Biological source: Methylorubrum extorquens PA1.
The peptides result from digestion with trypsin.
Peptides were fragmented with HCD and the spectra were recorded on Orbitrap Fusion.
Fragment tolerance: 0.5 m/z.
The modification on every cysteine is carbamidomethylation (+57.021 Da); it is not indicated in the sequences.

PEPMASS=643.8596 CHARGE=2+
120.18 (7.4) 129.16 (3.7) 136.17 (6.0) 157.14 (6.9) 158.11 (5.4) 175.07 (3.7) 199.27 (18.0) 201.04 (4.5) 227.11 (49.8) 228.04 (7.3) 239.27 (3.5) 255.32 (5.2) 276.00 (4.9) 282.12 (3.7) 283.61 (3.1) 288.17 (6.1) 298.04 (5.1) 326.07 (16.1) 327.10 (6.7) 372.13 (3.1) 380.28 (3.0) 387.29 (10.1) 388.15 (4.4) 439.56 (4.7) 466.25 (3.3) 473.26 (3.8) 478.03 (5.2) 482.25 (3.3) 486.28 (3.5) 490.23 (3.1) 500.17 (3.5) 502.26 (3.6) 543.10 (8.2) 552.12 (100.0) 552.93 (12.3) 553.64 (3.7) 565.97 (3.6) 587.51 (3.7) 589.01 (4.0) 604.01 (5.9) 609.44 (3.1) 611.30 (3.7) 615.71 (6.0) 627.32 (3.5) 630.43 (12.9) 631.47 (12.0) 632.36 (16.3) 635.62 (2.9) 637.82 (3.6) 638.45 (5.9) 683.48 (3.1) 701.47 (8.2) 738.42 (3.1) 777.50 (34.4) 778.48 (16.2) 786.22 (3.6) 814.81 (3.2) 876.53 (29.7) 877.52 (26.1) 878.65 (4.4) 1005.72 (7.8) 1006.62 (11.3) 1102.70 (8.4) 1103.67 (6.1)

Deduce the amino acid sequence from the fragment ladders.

The precursor ion at m/z 643.8596 carries charge 2+, so its neutral mass is 1285.705 Da.

y ions in order from the C-terminus, measured from water plus a proton (19.018):
y1 175.07: +156.05 = R
y2 288.17: +113.10 = L/I
y3 387.29: +99.12 = V
y4 502.26: +114.97 = D
y5 630.43: +128.17 = K/Q
y6 777.50: +147.07 = F
y7 876.53: +99.03 = V
y8 1005.72: +129.19 = E
y9 1102.70: +96.98 = P
How far from the last y ion to MH+? 184.01 = a gap that could be A + L/I, or P + S

Reading, N- to C-terminus: {184.01}PEVF(K/Q)DVLR (unresolved stretches are given as masses). Read L as L or I.

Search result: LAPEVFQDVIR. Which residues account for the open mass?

184.01 = LA (calculated 184.121)
Whole peptide: calculated 1285.703 Da, measured 1285.705.

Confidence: confident
Assigned peaks: 120.18 [immonium F]; 175.07 [y1]; 282.12 [b3]; 288.17 [y2]; 387.29 [y3]; 502.26 [y4]; 543.10 [y9-H2O²⁺]; 552.12 [y9²⁺]; 587.51 [y10²⁺]; 630.43 [y5]; 777.50 [y6]; 778.48 [y6 M+1]; 876.53 [y7]; 1005.72 [y8]; 1102.70 [y9]; 1103.67 [y9 M+1]